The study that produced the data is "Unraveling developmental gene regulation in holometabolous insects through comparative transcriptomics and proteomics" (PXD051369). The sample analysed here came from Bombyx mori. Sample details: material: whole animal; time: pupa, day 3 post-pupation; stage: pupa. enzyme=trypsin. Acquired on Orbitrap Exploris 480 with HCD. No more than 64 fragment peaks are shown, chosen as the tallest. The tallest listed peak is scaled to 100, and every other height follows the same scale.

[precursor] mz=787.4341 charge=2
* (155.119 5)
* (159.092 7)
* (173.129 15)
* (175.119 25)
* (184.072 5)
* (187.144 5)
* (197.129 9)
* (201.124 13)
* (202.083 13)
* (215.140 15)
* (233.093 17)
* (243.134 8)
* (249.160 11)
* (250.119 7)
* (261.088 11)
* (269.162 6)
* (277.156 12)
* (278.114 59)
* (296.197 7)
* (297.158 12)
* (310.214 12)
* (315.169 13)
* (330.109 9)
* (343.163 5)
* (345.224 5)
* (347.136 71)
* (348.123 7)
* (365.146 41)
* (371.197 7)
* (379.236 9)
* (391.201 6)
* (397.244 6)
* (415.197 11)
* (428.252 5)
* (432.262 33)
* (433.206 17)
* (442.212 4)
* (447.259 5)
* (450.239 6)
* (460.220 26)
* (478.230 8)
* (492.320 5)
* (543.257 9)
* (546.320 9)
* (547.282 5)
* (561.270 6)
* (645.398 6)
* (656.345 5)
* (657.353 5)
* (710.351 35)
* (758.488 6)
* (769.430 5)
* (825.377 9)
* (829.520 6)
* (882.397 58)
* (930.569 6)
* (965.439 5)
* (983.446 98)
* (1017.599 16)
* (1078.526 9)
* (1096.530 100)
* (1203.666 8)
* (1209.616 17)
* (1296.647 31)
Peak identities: y4 = 447.259, y5 +V = 546.320, y6 +V = 645.398, y7 +L = 758.488, y8 +A = 829.520, y9 +T = 930.569, y10 +S = 1017.599, y11 +W = 1203.666, b2 +IE = 243.134, b3 +Q = 371.197, y2-NH3 = 201.124, y12-H2O^2 = 657.353, a2 = 215.140, imm(W) = 159.092
Call: IEQWSTALVVQTAK, high, 90%
Mass error: +1.6 ppm
Share of listed intensity explained: 11%
Protein: Alpha-N-acetylglucosaminidase (A0A8R2HRE7)
Species: Bombyx mori
Neutral mass: 1572.854 Da